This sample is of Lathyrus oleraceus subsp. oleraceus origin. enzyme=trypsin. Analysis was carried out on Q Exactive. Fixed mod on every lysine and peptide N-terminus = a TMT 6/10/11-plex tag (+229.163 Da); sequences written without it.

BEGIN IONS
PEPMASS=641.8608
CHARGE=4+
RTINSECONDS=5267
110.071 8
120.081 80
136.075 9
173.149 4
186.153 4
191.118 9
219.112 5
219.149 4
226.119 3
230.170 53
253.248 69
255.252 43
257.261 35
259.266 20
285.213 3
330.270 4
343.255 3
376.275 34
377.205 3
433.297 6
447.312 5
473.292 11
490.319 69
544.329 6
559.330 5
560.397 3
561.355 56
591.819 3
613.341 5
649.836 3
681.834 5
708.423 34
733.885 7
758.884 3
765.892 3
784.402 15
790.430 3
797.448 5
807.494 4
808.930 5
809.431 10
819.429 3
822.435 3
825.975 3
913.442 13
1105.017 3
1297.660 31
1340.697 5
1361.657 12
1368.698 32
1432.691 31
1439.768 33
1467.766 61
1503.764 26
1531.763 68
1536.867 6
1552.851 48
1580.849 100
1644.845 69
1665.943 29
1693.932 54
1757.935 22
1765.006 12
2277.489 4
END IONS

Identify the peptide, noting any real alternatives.
M(+15.99)LNEDELRDAVLLVFANK - 99%

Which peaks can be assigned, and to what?
immonium F 120.081
tag ion 230.170
y1 376.275
b1 377.205
y2-NH3 473.292
y2 490.319
y3-NH3 544.329
y3 561.355
y4 708.423
b5-CH4SO 784.402
y5 807.494
b6-CH4SO 913.442
b9-CH4SO 1297.660
b9 1361.657
b10-CH4SO 1368.698
b10 1432.691
b11-CH4SO 1467.766
a11 1503.764
b11 1531.763
b12-CH4SO 1580.849
b12 1644.845
b13-CH4SO 1693.932
b13 1757.935

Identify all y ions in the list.
y1, y2, y3, y4 and y5.

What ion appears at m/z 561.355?
The peak at m/z 561.355 belongs to y3, i.e. the last 3 residues (ANK), charge 1+.